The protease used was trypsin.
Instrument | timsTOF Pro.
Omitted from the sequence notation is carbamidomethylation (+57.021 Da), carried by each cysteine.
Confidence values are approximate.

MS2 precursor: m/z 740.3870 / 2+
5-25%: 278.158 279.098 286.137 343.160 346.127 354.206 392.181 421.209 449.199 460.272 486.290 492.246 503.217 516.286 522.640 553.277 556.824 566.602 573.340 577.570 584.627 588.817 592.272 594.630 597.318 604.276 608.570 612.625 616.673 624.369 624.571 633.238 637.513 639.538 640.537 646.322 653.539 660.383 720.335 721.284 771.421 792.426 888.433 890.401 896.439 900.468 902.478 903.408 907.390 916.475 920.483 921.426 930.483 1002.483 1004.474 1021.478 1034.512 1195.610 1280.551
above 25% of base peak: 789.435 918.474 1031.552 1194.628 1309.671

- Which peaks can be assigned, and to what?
  y4 = 460.272; y6 +SL = 660.383; y7 +E = 789.435; y8 +E = 918.474; y9 +L = 1031.552; y9^2+ = 516.286; y10 +Y = 1194.628; y11 +D = 1309.671; b3 +AVD = 286.137; b4 +Y = 449.199; b8 = 907.390; y7-H2O = 771.421; y8-H2O = 900.468; y10-H2O^2+ = 588.817; y11-H2O^2+ = 646.322; b9-H2O = 1002.483; internal DYL = 392.181

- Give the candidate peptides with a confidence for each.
  AVDYLEESLALEK (confidence 0.99)

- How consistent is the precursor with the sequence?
  The expected m/z is 740.3825, making the error +6.1 ppm.

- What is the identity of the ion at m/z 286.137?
  m/z 286.137 is identified as b3, representing the first 3 residues (AVD), charge 1+.

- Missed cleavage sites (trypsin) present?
  It has none.

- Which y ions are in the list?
  y4, y6, y7, y8, y9, y10 and y11.